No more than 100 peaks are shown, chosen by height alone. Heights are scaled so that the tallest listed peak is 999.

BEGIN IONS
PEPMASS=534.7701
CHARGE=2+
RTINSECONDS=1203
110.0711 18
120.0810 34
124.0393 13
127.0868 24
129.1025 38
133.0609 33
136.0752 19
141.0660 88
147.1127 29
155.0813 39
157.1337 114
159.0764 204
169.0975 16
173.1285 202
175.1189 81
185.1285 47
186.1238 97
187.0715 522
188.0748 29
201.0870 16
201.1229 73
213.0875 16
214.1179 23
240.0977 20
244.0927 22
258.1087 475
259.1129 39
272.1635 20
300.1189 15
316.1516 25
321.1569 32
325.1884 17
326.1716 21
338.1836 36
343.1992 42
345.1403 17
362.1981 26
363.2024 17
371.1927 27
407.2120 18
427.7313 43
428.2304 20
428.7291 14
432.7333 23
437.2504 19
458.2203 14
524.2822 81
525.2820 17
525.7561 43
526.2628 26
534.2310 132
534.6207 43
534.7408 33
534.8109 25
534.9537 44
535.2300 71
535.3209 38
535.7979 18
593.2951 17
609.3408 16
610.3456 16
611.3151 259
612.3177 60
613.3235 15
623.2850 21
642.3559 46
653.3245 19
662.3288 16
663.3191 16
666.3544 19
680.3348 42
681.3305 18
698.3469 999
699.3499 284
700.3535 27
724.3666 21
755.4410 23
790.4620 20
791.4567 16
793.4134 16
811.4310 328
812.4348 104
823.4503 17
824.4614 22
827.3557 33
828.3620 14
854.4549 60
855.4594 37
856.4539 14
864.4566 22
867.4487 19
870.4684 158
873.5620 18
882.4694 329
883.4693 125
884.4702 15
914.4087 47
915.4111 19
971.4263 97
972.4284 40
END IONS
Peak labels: y1 at 175.1189 | y2 at 338.1836 | y3 at 437.2504 | y4 at 524.2822 | y5 at 611.3151 | y6 at 698.3469 | y7 at 811.4310 | y8 at 882.4694 | b2 at 187.0715 | b3 at 258.1087 | b4 at 371.1927 | b5 at 458.2203 | y2-NH3 at 321.1569 | y6-H2O at 680.3348 | y7-H2O at 793.4134 | y8-H2O at 864.4566 | y8-H2O²⁺ at 432.7333 | b3-H2O at 240.0977 | a2 at 159.0764 | a4 at 343.1992 | internal-AL-CO at 157.1337 | internal-LS-CO at 173.1285 | internal-AL at 185.1285 | internal-EA at 201.0870 | internal-LS at 201.1229 | imm(Y) at 136.0752 | b2 iso1 at 188.0748 | b3 iso1 at 259.1129 | y4 iso1 at 525.2820 | y5 iso1 at 612.3177 | y5 iso2 at 613.3235 | y6 iso1 at 699.3499 | y6 iso2 at 700.3535 | y7 iso1 at 812.4348 | y8 iso1 at 883.4693 | y8 iso2 at 884.4702
Best candidate: GEALSSSVYR (0.99)
PTMs: none | Calculated mass: 1067.5247 Da | Error: +0.9 ppm | Explained intensity: 69% | Backbone bonds with an ion: 8 of 9 | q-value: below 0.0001 | Taxon: Mus musculus | Precursor neutral mass: 1067.526 Da | Order not fixed by the main ion series: G1-E2

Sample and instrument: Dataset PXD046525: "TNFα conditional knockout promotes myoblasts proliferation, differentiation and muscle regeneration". Source species: Mus musculus. Sample conditions: material: primary myoblasts; genotype: floxed control (Tnf flox); time: 2 days differentiation; extract: nuclear protein fraction. The enzyme used for digestion was trypsin. Measured on Orbitrap Exploris 480 (HCD).